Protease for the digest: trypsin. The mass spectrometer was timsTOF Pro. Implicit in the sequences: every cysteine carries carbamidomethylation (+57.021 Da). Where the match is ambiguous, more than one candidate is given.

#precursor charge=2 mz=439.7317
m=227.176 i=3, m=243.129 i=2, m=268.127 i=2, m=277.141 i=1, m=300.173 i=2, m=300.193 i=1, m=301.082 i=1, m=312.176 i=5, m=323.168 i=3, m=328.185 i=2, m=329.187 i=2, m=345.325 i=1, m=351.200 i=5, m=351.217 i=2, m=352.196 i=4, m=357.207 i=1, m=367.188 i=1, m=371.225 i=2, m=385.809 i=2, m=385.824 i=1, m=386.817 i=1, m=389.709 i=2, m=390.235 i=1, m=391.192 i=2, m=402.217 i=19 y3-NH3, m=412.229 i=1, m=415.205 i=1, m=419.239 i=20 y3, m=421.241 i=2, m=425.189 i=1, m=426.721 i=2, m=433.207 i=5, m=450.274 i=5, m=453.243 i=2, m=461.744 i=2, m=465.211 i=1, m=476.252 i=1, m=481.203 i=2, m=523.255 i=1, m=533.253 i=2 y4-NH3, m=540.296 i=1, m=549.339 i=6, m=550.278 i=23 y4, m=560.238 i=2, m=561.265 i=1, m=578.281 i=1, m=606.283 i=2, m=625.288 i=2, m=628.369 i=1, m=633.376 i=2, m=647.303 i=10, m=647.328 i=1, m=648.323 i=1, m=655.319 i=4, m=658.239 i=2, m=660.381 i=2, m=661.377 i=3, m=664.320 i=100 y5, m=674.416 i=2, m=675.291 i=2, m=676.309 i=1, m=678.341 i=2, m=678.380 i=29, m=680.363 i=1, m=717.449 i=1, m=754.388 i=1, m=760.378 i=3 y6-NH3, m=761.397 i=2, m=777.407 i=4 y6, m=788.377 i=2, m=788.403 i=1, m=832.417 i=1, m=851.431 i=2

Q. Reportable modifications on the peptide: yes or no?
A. No, none.

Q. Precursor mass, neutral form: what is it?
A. (m/z − 1.00728) × 2 = 877.449 Da.

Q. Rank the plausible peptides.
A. TLNMPFR, probability 99%

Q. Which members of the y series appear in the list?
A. y3, y4, y5 and y6.

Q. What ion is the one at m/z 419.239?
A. The peak at m/z 419.239 is assigned to y3, which represents the last 3 residues (PFR), charge 1+.